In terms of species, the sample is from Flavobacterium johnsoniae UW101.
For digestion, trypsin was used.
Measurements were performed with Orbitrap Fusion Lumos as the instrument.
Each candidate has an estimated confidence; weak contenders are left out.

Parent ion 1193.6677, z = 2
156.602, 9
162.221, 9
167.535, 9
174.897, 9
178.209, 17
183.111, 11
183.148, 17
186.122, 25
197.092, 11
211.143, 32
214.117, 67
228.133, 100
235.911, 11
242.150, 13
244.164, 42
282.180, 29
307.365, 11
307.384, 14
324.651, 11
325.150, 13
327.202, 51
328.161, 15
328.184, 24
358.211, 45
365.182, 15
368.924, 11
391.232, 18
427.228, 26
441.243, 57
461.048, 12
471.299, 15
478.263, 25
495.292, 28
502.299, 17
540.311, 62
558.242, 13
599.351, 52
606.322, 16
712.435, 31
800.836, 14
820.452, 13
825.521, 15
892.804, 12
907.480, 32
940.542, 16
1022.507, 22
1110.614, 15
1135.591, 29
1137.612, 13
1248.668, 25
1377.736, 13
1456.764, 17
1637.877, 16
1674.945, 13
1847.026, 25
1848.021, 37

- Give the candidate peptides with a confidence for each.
  LNVNVPLFLQILDSTIQSFPK
Confidence: 99%
Could also be: none found

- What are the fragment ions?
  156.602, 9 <unknown>
162.221, 9 <unknown>
167.535, 9 <unknown>
174.897, 9 <unknown>
178.209, 17 <unknown>
183.111, 11 <unknown>
183.148, 17 <unknown>
186.122, 25 <unknown>
197.092, 11 <unknown>
211.143, 32 <unknown>
214.117, 67 <unknown>
228.133, 100 <b2>
235.911, 11 <unknown>
242.150, 13 <unknown>
244.164, 42 <y2>
282.180, 29 <unknown>
307.365, 11 <unknown>
307.384, 14 <unknown>
324.651, 11 <unknown>
325.150, 13 <unknown>
327.202, 51 <b3>
328.161, 15 <NVN internal>
328.184, 24 <unknown>
358.211, 45 <PLF internal>
365.182, 15 <unknown>
368.924, 11 <unknown>
391.232, 18 <y3>
427.228, 26 <NVNV internal>
441.243, 57 <b4>
461.048, 12 <unknown>
471.299, 15 <unknown>
478.263, 25 <y4>
495.292, 28 <unknown>
502.299, 17 <LFLQ internal>
540.311, 62 <b5>
558.242, 13 <unknown>
599.351, 52 <PLFLQ internal>
606.322, 16 <y5>
712.435, 31 <PLFLQI internal>
800.836, 14 <unknown>
820.452, 13 <y7>
825.521, 15 <unknown>
892.804, 12 <unknown>
907.480, 32 <y8>
940.542, 16 <unknown>
1022.507, 22 <y9>
1110.614, 15 <unknown>
1135.591, 29 <y10>
1137.612, 13 <unknown>
1248.668, 25 <y11>
1377.736, 13 <unknown>
1456.764, 17 <unknown>
1637.877, 16 <unknown>
1674.945, 13 <unknown>
1847.026, 25 <y16>
1848.021, 37 <y16 isotope>